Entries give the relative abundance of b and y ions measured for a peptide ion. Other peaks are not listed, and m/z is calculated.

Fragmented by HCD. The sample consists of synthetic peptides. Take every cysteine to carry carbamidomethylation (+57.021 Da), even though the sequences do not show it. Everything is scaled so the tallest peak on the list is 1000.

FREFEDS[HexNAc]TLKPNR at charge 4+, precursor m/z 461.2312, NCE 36
386.215:1000 y3
514.310:390 y4
824.357:380 b6
627.394:260 y5
175.119:180 y1
709.330:110 b5
580.288:100 b4
304.177:70 b2
728.441:70 y6
433.219:60 b3
314.200:50 y5 2+
257.658:30 y4 2+
289.162:30 y2
412.682:30 b6 2+
193.611:20 y3 2+
364.724:10 y6 2+

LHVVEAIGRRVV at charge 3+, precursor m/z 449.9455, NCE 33
549.343:1000 y10 2+
499.809:660 y9 2+
251.150:520 b2
450.275:250 y8 2+
385.753:150 y7 2+
617.873:100 y11 2+
350.219:70 b3
373.256:10 y3

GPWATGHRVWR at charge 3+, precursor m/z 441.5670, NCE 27
584.810:1000 y9 2+
491.770:660 y8 2+
456.252:210 y7 2+
155.081:140 b2
405.728:60 y6 2+
341.161:40 b3
175.119:30 y1
412.198:20 b4
377.217:10 y5 2+

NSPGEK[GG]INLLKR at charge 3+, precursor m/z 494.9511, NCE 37
641.385:1000 y10 2+
643.425:800 y5
416.298:480 y3
175.119:460 y1
756.509:450 y6
592.859:350 y9 2+
529.382:340 y4
303.214:300 y2
202.082:230 b2
499.827:180 y7 2+
1184.711:170 y9
564.348:160 y8 2+
998.647:130 y7
1127.690:60 y8
265.195:40 y4 2+
322.216:40 y5 2+
684.902:30 y11 2+
208.653:20 y3 2+
299.135:20 b3
378.758:10 y6 2+

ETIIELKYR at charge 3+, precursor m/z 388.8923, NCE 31
411.248:1000 y6 2+
708.404:690 y5
579.361:650 y4
466.277:370 y3
338.182:330 y2
354.706:210 y5 2+
290.184:200 y4 2+
467.790:200 y7 2+
821.488:170 y6
175.119:160 y1
233.642:60 y3 2+
231.098:20 b2
518.313:20 y8 2+

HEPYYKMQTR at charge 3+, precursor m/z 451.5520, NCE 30
535.266:1000 y4
267.109:830 b2
543.774:520 y8 2+
404.225:380 y3
663.361:320 y5
175.119:280 y1
527.225:270 b4
826.424:220 y6
690.288:150 b5
332.184:130 y5 2+
276.167:100 y2
495.247:90 y7 2+
413.716:70 y6 2+
989.487:70 y7
268.136:30 y4 2+
475.215:30 b7 2+
608.295:30 y9 2+
364.162:20 b3
818.383:20 b6